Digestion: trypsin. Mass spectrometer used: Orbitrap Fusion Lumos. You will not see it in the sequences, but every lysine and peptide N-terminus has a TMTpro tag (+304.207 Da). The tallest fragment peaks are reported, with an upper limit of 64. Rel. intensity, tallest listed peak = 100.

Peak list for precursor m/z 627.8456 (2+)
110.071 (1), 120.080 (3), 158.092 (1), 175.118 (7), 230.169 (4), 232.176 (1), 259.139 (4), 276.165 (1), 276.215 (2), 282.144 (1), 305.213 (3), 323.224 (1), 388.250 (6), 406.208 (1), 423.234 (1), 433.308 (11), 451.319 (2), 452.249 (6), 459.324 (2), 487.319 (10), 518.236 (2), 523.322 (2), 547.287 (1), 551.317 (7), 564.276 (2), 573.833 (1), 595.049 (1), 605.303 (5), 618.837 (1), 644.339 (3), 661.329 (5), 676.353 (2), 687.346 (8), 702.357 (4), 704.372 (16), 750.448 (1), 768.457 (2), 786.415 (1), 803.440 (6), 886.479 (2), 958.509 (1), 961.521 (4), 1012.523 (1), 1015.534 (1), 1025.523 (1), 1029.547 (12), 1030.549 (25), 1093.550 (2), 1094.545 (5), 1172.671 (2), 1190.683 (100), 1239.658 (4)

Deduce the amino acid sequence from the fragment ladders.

The precursor is at m/z 627.8456, its charge is 2+, and its neutral mass is 1253.677 Da.

Beginning at water plus a proton (19.018), read the y ions from the C-terminus:
y1 175.118: +156.100 = R
y2 276.165: +101.047 = T
y3 423.234: +147.069 = F
y(n) 704.372: +281.138 = residues left unassigned
y(n) 803.440: +99.068 = V
The gap from the last y ion to the whole peptide (MH+) is 451.24, which corresponds to M(+15.99) with the terminal +304.21

b series, read from the N-terminus, starting from a proton (1.007):
b1 452.249: +451.242 = M(+15.99) with the terminal +304.21
b2 551.317: +99.068 = V

Putting the steps together: M[+15.9949]V(281.138 Da)FTR. This is not a full sequence.

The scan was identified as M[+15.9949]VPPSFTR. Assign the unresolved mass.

281.138 = PPS (calculated 281.138)
The peptide's calculated mass is 1253.676 Da.

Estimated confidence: 0.99
Annotated peaks: F immonium = 120.08 | y1-NH3 = 158.09 | y1 = 175.12 | y2-NH3 = 259.14 | y2 = 276.17 | int(PPS) = 282.14 | intact tag = 305.21 | y3-NH3 = 406.21 | y3 = 423.23 | b1 = 452.25 | b2-CH4SO = 487.32 | a2 = 523.32 | b2 = 551.32 | parent-H2O^2 = 618.84 | y6-NH3 = 687.35 | y6 = 704.37 | b5-CH4SO = 768.46 | y7-NH3 = 786.42 | y7 = 803.44